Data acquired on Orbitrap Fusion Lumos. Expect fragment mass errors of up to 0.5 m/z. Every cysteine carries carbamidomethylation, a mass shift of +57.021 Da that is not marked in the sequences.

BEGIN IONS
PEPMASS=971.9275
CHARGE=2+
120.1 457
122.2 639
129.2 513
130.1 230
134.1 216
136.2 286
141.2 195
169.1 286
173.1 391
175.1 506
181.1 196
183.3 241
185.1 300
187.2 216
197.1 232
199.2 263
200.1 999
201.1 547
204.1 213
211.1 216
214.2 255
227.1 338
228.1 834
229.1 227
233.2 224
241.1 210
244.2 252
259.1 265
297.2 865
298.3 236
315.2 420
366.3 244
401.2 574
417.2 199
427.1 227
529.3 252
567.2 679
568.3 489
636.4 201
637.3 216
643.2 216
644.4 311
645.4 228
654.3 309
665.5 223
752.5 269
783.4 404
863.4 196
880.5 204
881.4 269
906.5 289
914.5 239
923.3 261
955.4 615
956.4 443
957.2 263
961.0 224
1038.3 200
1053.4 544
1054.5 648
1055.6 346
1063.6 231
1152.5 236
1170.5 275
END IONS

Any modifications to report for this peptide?
Yes. Modification entry: phosphorylation on S14.

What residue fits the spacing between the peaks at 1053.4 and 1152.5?
Gap: 99.1 | Match: valine (V) | Residue mass: 99.1

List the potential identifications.
- NLSLTDFVGDESPS[+79.9663]PER: fairly confident

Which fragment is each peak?
a2 (200.1), b3-H2O (297.2), b2 (228.1), y5-H3PO4 (567.2), y10-H3PO4 (1054.5), y9-H3PO4 (955.4), y3 (401.2), y9 (1053.4), y1 (175.1), F immonium (120.1), y9-H3PO4 13C (956.4), b3 (315.2), y7-H3PO4 (783.4), y10-H3PO4 13C (1055.6), b6 (644.4), y6-H3PO4 (654.3), y7 (881.4), b5 (529.3), y10 (1152.5), b2-NH3 (211.1), y7-H2O (863.4)

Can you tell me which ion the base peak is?
m/z 200.1, ion a2, the first 2 residues (NL), charge 1+, minus CO.